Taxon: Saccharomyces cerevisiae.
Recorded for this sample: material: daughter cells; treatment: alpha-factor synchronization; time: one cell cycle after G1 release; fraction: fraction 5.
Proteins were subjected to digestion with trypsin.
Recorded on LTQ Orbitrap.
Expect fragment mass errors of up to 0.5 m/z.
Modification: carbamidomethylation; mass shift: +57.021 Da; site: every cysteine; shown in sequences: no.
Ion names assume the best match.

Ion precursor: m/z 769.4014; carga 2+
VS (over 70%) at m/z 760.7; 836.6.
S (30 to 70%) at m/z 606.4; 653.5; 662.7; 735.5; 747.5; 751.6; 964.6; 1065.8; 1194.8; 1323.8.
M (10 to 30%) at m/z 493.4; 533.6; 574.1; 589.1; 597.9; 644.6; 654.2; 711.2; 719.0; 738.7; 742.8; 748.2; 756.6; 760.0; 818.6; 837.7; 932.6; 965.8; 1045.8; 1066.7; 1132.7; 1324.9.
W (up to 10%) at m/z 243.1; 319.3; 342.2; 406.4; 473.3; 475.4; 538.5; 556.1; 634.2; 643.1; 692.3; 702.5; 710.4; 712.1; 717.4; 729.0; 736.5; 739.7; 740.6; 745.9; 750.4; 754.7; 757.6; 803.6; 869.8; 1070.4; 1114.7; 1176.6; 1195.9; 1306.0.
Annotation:
319.3  y3
406.4  y4
493.4  y5
606.4  y6
735.5  y7
836.6  y8
964.6  y9
1065.8  y10
533.6  y10^2
1194.8  y11
597.9  y11^2
1323.8  y12
662.7  y12^2
719.0  y13^2
473.3  b4
702.5  b6
803.6  b7
932.6  b8
1045.8  b9
1132.7  b10
475.4  y5-18
717.4  y7-18
818.6  y8-18
589.1  y11-18^2
653.5  y12-18^2
1114.7  b10-18
760.7  parent-18^2
736.5  y7 iso1
837.7  y8 iso1
965.8  y9 iso1
1066.7  y10 iso1
1195.9  y11 iso1
1324.9  y12 iso1
Top hit: TLEETKTELSSTAK (prob. 99%)
Precursor error: -0.0 ppm | Explained intensity: 70% | Bonds covered: 11 of 13 | Protein: Actin-related protein 4 (ARP4, P80428) | Position in protein: 254-267 | Protein's organism: Saccharomyces cerevisiae | Measured neutral mass: 1536.788 Da